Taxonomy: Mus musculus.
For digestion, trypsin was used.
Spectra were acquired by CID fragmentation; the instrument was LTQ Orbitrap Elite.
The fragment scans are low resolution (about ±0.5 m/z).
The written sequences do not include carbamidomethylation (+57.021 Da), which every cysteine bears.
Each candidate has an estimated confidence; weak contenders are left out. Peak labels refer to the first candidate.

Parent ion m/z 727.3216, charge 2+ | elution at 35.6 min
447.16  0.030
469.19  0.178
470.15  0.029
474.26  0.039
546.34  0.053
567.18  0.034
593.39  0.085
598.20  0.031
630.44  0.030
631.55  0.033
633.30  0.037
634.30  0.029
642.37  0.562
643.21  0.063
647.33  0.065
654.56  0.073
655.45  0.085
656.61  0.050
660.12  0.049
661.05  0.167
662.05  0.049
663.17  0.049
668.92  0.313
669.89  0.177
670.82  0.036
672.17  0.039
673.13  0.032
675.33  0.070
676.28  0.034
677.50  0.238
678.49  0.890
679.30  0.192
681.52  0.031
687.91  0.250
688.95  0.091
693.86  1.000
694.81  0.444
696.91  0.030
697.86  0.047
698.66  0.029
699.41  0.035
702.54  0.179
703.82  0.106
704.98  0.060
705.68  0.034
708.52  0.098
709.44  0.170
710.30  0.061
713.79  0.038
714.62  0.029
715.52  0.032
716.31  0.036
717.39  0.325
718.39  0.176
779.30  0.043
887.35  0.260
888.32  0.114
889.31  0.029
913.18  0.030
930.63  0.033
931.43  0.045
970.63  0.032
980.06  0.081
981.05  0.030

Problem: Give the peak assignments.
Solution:
- 447.16: y4
- 469.19: b4-H3PO4
- 470.15: b4-H3PO4+i
- 546.34: y5
- 567.18: b4
- 647.33: b5-NH3
- 675.33: y6
- 676.28: y6+i
- 678.49: prec-H3PO4²⁺
- 779.30: b6
- 887.35: y8
- 888.32: y8+i

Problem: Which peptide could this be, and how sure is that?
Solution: KQET[Phospho]PDEVGSQR
Conf.: confident, 99%

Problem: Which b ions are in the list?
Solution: b4 and b6.

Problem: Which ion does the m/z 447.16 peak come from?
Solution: The peak at m/z 447.16 is the ion y4, which here means the last 4 residues (GSQR), charge 1+.

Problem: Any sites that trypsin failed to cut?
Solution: 1, located after K1.

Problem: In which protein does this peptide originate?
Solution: Protein kinase C epsilon type (Prkce, P16054), residues 225 to 236.